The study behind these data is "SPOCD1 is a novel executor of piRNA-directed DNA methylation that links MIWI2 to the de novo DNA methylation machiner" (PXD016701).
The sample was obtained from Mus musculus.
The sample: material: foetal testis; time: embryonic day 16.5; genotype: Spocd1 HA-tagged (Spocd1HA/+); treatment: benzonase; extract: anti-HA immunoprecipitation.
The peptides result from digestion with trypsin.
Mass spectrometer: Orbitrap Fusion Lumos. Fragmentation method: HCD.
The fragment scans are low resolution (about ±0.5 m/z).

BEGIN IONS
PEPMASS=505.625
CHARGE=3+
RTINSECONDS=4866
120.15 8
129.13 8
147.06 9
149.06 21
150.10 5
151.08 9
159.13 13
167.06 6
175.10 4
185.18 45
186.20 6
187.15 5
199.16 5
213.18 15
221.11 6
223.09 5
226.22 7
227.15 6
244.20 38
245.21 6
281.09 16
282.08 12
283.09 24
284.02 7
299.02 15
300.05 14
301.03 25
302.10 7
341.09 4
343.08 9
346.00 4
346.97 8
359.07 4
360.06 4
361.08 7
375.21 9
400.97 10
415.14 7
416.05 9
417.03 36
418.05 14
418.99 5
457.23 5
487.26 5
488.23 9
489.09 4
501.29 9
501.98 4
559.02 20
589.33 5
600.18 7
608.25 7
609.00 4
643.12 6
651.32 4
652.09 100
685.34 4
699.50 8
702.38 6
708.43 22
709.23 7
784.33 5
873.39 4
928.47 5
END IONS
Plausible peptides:
1) VLSVDGNKITIMPK (99%)
Modifications: none
Formula: C67H119N17O20S
Theoretical neutral mass: 1513.8538 Da
Share of listed intensity explained: 48%
Cleavages seen: 12 of 13
Protein match: Transcription elongation factor SPT5 (Supt5h, O55201)
Residues the ladder does not order: G6-N7
Annotated peaks:
mz,ion
147.06,y1+
244.20,y2+
375.21,y3+
488.23,y4+
589.33,y5+
702.38,y6+
416.05,y7++
501.29,y9++
559.02,y10++
608.25,y11++
652.09,y12++
708.43,y13++
213.18,b2+
343.08,b7++
129.13,y1-H2O+
283.09,b3-NH3+
185.18,a2+
489.09,y4+ isotope